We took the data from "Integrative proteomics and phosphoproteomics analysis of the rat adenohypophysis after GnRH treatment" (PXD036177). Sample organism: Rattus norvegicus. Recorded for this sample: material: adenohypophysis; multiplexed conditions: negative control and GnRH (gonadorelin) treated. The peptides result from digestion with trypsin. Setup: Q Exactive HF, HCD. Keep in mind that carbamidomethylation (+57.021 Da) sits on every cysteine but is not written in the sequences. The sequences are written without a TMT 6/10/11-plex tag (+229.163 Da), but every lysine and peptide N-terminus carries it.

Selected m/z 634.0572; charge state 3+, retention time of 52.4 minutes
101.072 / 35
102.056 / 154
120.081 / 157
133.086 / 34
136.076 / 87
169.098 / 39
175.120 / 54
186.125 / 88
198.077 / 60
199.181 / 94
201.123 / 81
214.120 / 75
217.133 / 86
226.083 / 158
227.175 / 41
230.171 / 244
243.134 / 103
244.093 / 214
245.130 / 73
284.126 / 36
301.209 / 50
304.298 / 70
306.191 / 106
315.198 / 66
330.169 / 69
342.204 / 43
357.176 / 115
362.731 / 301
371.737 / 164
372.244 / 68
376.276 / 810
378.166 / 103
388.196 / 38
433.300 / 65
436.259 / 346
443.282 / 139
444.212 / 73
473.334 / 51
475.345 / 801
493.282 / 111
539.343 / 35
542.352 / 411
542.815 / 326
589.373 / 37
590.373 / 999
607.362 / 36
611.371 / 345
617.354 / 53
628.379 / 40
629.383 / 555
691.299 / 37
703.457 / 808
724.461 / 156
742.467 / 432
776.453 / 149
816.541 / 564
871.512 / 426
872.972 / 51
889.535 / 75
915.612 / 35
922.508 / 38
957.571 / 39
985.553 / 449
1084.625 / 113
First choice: AAAVSLENVLLDVK
Confidence: near certain, 99%
Mods: only the fixed ones; Elemental formula: C80[13C]8H152N18[15N]2O25; Calculated mass: 1899.1447 Da; Error: +2.7 ppm; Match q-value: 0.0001; Measured neutral mass: 1899.150 Da; Order taken from the database: none
Identified fragments:
mz,ion
102.056,Imm-E
186.125,internal NV-CO
199.181,internal LL-CO
201.123,internal SL
214.120,internal NV
226.083,internal EN-H2O
227.175,internal LL
230.171,whole tag
243.134,internal LE
244.093,internal EN
301.209,b1+
330.169,internal SLE
342.204,internal LLD
357.176,internal LEN
372.244,b2+
376.276,y1+
443.282,b3+
444.212,internal SLEN
475.345,y2+
542.352,b4+
590.373,y3+
611.371,b5-H2O+
628.379,p-NH3+++
629.383,b5+
703.457,y4+
724.461,b6-H2O+
742.467,b6+
816.541,y5+
871.512,b7+
915.612,y6+
985.553,b8+
1084.625,b9+